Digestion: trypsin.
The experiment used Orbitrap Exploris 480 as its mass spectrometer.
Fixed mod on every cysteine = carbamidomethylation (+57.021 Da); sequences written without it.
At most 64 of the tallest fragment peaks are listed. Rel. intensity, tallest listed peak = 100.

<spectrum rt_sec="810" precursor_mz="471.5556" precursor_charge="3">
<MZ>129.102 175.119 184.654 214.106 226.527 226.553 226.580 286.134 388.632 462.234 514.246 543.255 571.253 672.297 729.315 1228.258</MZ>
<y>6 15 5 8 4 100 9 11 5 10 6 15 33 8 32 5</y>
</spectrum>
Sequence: DREAAEGLGSHDR
Assignment confidence: near certain, 99%
Next best: n/a
Chemical formula: C55H89N21O23
Calculated mass: 1411.6440 Da
Precursor error: +0.7 ppm
Explained intensity: 47%
Cleavages seen: 7 of 12
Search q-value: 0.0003
Measured neutral mass: 1411.645 Da
Fragment annotation:
175.119: y1+
214.106: y3++
286.134: y5++
514.246: y4+
543.255: b5+
571.253: y5+
672.297: b6+
729.315: b7+